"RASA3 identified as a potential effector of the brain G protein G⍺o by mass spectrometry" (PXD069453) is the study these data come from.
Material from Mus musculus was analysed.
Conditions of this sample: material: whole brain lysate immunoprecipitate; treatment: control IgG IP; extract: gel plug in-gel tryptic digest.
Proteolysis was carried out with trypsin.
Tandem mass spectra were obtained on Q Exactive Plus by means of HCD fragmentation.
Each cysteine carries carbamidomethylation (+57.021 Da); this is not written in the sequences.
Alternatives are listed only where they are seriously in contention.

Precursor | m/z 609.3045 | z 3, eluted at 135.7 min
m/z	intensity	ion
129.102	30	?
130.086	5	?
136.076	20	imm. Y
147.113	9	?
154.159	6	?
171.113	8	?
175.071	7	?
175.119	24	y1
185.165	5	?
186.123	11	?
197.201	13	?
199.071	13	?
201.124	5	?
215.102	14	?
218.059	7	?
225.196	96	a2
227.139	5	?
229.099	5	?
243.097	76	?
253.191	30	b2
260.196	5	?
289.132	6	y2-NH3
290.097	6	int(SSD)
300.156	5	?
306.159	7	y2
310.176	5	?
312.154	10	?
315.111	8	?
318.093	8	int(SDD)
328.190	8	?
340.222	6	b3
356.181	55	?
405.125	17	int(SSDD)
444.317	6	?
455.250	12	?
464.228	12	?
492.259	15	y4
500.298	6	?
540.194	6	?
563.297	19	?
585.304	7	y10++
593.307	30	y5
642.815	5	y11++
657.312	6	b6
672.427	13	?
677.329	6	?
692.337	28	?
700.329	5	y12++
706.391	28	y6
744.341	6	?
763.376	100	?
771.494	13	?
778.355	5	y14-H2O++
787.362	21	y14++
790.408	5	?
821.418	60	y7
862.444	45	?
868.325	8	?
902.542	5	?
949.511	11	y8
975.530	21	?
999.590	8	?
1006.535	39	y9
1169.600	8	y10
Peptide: (+26)-ILSSDDYGKDLTSVMR [85%]
Modified residues: an acetaldehyde adduct on the N-terminus
Calculated monoisotopic mass: 1824.8928 Da
Share of listed intensity explained: 42%
Cleavages seen: 13 of 15
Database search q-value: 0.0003
Protein match: Spectrin beta chain, non-erythrocytic 1 (Sptbn1, Q62261)
Neutral mass: 1824.892 Da
Residues the ladder does not order: I1-L2, S13-V14